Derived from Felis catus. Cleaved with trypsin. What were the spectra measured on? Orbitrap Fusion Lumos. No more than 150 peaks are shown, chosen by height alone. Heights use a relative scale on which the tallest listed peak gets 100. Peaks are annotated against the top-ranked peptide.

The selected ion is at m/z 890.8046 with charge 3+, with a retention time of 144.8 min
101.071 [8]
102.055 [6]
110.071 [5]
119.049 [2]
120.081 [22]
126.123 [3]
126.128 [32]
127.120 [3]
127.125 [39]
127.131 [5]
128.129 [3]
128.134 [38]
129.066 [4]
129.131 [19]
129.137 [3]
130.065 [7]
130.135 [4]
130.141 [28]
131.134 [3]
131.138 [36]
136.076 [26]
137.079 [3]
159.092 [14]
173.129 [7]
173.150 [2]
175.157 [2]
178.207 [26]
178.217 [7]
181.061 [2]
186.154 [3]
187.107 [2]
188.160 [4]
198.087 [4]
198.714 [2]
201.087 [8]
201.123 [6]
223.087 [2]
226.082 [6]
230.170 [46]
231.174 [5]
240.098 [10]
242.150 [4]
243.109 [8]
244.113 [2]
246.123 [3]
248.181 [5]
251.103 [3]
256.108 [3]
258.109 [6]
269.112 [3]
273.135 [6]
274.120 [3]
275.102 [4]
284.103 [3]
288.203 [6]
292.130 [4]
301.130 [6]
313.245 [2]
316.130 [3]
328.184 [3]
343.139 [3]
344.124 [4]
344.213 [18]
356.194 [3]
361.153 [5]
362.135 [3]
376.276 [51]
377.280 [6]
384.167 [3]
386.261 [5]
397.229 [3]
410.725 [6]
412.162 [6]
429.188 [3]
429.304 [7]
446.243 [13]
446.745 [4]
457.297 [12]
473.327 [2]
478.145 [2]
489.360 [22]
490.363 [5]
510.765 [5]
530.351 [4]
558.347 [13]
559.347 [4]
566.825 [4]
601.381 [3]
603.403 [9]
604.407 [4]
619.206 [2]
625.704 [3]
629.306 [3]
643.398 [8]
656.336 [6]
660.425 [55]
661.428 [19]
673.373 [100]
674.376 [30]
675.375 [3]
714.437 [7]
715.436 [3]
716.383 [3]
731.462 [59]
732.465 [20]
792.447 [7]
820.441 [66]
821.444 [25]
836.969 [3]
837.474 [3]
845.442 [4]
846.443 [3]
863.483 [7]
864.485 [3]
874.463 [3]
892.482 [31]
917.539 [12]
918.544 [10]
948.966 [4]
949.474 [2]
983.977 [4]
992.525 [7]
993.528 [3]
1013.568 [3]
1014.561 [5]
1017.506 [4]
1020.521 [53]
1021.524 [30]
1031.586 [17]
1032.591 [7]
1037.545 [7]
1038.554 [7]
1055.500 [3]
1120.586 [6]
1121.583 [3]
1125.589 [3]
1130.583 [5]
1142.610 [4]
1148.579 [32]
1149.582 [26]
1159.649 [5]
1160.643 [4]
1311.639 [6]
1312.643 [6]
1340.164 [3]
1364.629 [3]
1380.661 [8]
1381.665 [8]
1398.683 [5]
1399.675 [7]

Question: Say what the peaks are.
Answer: 376.276 [y1 +K[TMT6plex]], 489.360 [y2 +L], 603.403 [y3 +N], 660.425 [y4 +G], 731.462 [y5 +A], 917.539 [y6 +W], 1031.586 [y7 +N], 1159.649 [y8 +Q], 344.213 [b1 +[TMT6plex]-N], 457.297 [b2 +L], 558.347 [b3 +T], 673.373 [b4 +D], 820.441 [b5 +F], 1020.521 [b7 +AE], 1148.579 [b8 +Q], 1311.639 [b9 +Y], 1398.683 [b10 +S], 643.398 [y4-NH3], 714.437 [y5-NH3], 1014.561 [y7-NH3], 1142.610 [y8-NH3], 1380.661 [b10-H2O], 429.304 [a2], 530.351 [a3], 792.447 [a5], 992.525 [a7], 1120.586 [a8], 129.066 [int. AG], 173.129 [int. SL-CO], 201.087 [int. AE], 201.123 [int. SL], 240.098 [int. EQ-H2O], 242.150 [int. LQ], 243.109 [int. QN], 251.103 [int. YS], 258.109 [int. EQ], 273.135 [int. NW-CO], 292.130 [int. QY], 301.130 [int. NW], 356.194 [int. LQN], 429.188 [int. QNW], 101.071 [Q immonium], 102.055 [E immonium], 120.081 [F immonium], 136.076 [Y immonium], 159.092 [W immonium], 230.170 [tag ion], 126.123 [tag reporter], 126.128 [tag reporter], 127.120 [tag reporter], 127.125 [tag reporter], 127.131 [tag reporter], 128.129 [tag reporter], 128.134 [tag reporter], 129.131 [tag reporter], 129.137 [tag reporter], 130.135 [tag reporter], 130.141 [tag reporter], 131.134 [tag reporter], 131.138 [tag reporter], 137.079 [Y immonium iso1], 231.174 [tag ion iso1], 244.113 [int. QN iso1], 377.280 [y1 iso1], 490.363 [y2 iso1], 559.347 [b3 iso1], 604.407 [y3 iso1], 661.428 [y4 iso1], 674.376 [b4 iso1], 675.375 [b4 iso2], 715.436 [y5-NH3 iso1], 732.465 [y5 iso1], 821.444 [b5 iso1], 918.544 [y6 iso1], 993.528 [a7 iso1], 1021.524 [b7 iso1], 1032.591 [y7 iso1], 1121.583 [a8 iso1], 1149.582 [b8 iso1], 1160.643 [y8 iso1], 1312.643 [b9 iso1], 1381.665 [b10-H2O iso1], 1399.675 [b10 iso1]

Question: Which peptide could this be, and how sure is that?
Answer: [TMT6plex]-NLTDFAEQYSLQNWAGNLK[TMT6plex] (99%)